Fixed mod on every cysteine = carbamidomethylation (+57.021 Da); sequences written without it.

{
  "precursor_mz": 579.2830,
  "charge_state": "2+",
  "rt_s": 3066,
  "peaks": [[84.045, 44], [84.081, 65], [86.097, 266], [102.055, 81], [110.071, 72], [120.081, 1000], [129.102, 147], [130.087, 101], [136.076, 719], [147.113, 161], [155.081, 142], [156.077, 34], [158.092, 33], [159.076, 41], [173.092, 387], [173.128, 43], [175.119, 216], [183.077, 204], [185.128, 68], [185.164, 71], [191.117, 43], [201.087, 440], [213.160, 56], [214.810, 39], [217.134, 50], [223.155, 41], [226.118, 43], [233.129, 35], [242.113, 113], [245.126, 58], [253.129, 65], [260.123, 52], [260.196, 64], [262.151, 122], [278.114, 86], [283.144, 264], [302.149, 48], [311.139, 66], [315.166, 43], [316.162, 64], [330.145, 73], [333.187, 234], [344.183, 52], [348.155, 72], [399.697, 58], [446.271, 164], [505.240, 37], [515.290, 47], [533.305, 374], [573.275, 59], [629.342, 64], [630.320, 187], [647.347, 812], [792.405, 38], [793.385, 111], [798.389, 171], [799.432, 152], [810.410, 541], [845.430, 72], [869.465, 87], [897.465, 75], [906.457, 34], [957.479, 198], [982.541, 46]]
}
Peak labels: [(175.12, "y1"), (262.15, "y2"), (333.19, "y3"), (446.27, "y4"), (533.31, "y5"), (647.35, "y6"), (810.41, "y7"), (957.48, "y8"), (201.09, "b2"), (348.16, "b3"), (158.09, "y1-NH3"), (245.13, "y2-NH3"), (316.16, "y3-NH3"), (515.29, "y5-H2O"), (629.34, "y6-H2O"), (630.32, "y6-NH3"), (792.41, "y7-H2O"), (793.39, "y7-NH3"), (183.08, "b2-H2O"), (330.15, "b3-H2O"), (102.06, "a1"), (173.09, "a2"), (159.08, "internal AS"), (185.13, "internal LA"), (278.11, "internal YN"), (283.14, "internal FY-CO"), (311.14, "internal FY"), (315.17, "internal NSL"), (84.05, "immonium E-H2O"), (86.10, "immonium L/I"), (120.08, "immonium F"), (136.08, "immonium Y")]
Top candidate: EAFYNSLASR
Probability: 99%
Close rivals: -
Modified residues: none
Molecular formula: C51H76N14O17
Intensity explained: 75%
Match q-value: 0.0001
Order taken from the database: E1-A2

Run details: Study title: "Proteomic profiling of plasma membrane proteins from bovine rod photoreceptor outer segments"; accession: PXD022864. The study's record names Bos taurus and Mus musculus. Conditions of this sample: material: retina serial section; section number: 6. The proteins were cleaved with trypsin. How were the spectra acquired? On Q Exactive HF, using HCD.